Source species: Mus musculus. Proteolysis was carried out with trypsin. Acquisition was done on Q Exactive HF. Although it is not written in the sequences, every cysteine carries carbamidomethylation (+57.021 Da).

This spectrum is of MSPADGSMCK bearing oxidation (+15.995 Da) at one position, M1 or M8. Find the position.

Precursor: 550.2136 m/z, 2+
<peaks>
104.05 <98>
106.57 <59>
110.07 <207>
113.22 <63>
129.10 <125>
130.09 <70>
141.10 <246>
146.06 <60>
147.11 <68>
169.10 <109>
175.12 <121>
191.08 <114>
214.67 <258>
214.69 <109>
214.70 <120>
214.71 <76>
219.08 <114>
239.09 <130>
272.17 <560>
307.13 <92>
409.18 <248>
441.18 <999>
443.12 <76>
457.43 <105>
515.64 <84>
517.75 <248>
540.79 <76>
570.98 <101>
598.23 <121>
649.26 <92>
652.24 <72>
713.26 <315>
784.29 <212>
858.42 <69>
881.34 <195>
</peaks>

The peptide is MSPADGSM[Oxidation]CK; the site is M8. Putting the modification on M8 matches y8^2+ at 441.18, y6 at 713.26 and y7 at 784.29; putting it on M1 does not.

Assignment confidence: 99%
Identified fragments: y1 = 147.11, y5 = 598.23, y6 = 713.26, y7 = 784.29, y8 = 881.34, y8^2+ = 441.18, b2 = 219.08, y1-H2O = 129.10, y1-NH3 = 130.09, y6-CH4SO = 649.26, y8-CH4SO^2+ = 409.18, a2 = 191.08, imm. M = 104.05